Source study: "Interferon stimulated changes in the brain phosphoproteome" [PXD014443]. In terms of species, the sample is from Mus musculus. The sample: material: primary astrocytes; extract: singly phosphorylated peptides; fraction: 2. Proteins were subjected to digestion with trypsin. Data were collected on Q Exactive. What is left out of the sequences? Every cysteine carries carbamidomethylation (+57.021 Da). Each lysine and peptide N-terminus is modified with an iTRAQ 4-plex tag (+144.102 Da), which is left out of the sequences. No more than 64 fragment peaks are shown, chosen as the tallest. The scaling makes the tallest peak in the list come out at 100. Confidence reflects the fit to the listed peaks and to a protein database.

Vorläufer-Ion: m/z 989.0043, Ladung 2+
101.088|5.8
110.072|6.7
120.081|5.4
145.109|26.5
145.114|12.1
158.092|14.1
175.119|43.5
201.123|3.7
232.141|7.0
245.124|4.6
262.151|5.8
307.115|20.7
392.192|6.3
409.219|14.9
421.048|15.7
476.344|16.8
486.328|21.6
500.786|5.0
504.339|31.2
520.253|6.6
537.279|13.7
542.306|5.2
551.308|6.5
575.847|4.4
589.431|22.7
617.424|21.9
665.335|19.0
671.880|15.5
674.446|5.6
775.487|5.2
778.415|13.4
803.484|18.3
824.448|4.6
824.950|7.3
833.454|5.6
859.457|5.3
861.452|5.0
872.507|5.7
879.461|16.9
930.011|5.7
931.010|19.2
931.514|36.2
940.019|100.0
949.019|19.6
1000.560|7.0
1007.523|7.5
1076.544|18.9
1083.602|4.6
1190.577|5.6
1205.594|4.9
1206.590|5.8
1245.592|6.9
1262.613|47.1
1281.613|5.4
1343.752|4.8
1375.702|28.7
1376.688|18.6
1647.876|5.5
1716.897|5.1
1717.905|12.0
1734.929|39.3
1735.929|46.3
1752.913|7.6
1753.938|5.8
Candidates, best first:
1) SKLGES[Phospho]QTLQQFSR [confident, 98%]
Molecular formula: C76[13C]6H138N23[15N]2O29P | Precursor mass error: -1.6 ppm | Explained intensity: 65% | Cleavages seen: 13 of 13 | Protein match: Spectrin alpha chain, non-erythrocytic 1 (Sptan1, P16546) | Species: Mus musculus | Precursor neutral mass: 1975.994 Da
Peak assignments:
101.088|5.8 [?]
110.072|6.7 [?]
120.081|5.4 [imm. F]
145.109|26.5 [cleaved tag]
145.114|12.1 [?]
158.092|14.1 [y(1)-NH3+]
175.119|43.5 [y(1)+]
201.123|3.7 [?]
232.141|7.0 [b(1)+]
245.124|4.6 [y(2)-NH3+]
262.151|5.8 [y(2)+]
307.115|20.7 [?]
392.192|6.3 [y(3)-NH3+]
409.219|14.9 [y(3)+]
421.048|15.7 [?]
476.344|16.8 [a(2)+]
486.328|21.6 [b(2)-H2O+]
500.786|5.0 [b(7)-H3PO4++]
504.339|31.2 [b(2)+]
520.253|6.6 [y(4)-NH3+]
537.279|13.7 [y(4)+]
542.306|5.2 [?]
551.308|6.5 [b(8)-H3PO4++]
575.847|4.4 [?]
589.431|22.7 [a(3)+]
617.424|21.9 [b(3)+]
665.335|19.0 [y(5)+]
671.880|15.5 [b(10)-H3PO4++]
674.446|5.6 [b(4)+]
775.487|5.2 [a(5)+]
778.415|13.4 [y(6)+]
803.484|18.3 [b(5)+]
824.448|4.6 [y(13)-H3PO4++]
824.950|7.3 [y(13)-H3PO4++ M+1]
833.454|5.6 [?]
859.457|5.3 [?]
861.452|5.0 [y(7)-H2O+]
872.507|5.7 [b(6)-H3PO4+]
879.461|16.9 [y(7)+]
930.011|5.7 [?]
931.010|19.2 [?]
931.514|36.2 [?]
940.019|100.0 [parent-H3PO4++]
949.019|19.6 [?]
1000.560|7.0 [b(7)-H3PO4+]
1007.523|7.5 [y(8)+]
1076.544|18.9 [y(9)-H3PO4+]
1083.602|4.6 [?]
1190.577|5.6 [?]
1205.594|4.9 [y(10)-H3PO4+]
1206.590|5.8 [y(10)-H3PO4+ M+1]
1245.592|6.9 [?]
1262.613|47.1 [y(11)-H3PO4+]
1281.613|5.4 [?]
1343.752|4.8 [?]
1375.702|28.7 [y(12)-H3PO4+]
1376.688|18.6 [?]
1647.876|5.5 [y(13)-H3PO4+]
1716.897|5.1 [?]
1717.905|12.0 [?]
1734.929|39.3 [?]
1735.929|46.3 [?]
1752.913|7.6 [?]
1753.938|5.8 [?]